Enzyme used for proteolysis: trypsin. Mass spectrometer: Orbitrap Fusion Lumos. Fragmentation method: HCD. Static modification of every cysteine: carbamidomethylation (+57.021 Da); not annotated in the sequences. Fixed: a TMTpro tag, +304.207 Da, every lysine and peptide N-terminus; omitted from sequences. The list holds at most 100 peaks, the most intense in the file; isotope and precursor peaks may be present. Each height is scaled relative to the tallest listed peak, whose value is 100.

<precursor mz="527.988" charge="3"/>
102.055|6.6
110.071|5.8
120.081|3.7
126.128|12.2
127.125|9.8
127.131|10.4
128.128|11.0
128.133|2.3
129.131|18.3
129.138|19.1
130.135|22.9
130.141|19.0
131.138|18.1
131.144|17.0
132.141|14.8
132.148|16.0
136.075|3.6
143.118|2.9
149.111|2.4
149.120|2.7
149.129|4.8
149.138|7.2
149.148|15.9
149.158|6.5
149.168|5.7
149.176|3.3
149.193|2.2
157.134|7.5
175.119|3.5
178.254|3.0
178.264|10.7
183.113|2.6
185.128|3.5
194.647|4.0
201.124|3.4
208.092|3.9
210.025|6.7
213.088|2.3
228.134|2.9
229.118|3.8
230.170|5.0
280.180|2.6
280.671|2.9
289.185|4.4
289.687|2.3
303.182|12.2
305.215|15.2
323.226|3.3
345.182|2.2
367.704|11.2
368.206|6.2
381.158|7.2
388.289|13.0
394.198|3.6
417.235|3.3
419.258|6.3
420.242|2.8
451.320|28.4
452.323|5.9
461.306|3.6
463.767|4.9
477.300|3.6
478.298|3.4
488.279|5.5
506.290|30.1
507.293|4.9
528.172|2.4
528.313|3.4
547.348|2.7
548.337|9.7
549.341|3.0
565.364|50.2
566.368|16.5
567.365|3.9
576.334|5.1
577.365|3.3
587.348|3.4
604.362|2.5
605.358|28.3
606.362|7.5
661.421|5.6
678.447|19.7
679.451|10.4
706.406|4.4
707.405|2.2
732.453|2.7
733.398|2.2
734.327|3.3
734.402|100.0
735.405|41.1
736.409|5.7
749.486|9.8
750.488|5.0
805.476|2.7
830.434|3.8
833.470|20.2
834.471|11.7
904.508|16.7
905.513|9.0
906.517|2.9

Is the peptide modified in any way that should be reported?
None.

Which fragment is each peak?
y_1 (451.320), y_2 (565.364), y_3 (678.447), y_4 (749.486), b_1 (419.258), b_2 (506.290), b_3 (605.358), b_4 (734.402), b_5 (833.470), b_6 (904.508), y_2-17 (548.337), y_3-17 (661.421), y_4-17 (732.453), b_2-18 (488.279), b_3-18 (587.348), a_3 (577.365), a_4 (706.406), a_5 (805.476), int. AL-28 (157.134), int. AL (185.128), int. VE-28 (201.124), int. LN (228.134), int. VE (229.118), imm E (102.055), tag ion (305.215), reporter (126.128), reporter (127.125), reporter (127.131), reporter (128.128), reporter (128.133), reporter (129.131), reporter (129.138), reporter (130.135), reporter (130.141), reporter (131.138), reporter (131.144), reporter (132.141), reporter (132.148), y_1 M+1 (452.323), b_2 M+1 (507.293), y_2-17 M+1 (549.341), y_2 M+1 (566.368), b_3 M+1 (606.362), y_3 M+1 (679.451), a_4 M+1 (707.405), b_4 M+1 (735.405), b_4 M+2 (736.409), y_4 M+1 (750.488), b_5 M+1 (834.471), b_6 M+1 (905.513), b_6 M+2 (906.517)

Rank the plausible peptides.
{"NSVEVALNK": 0.99}

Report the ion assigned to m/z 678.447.
m/z 678.447 represents y_3, namely the last 3 residues (LNK), charge 1+.

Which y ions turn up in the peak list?
y1, y2, y3 and y4.

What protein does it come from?
Tyrosine--tRNA ligase, cytoplasmic (Yars1, Q91WQ3), residues 311 to 319.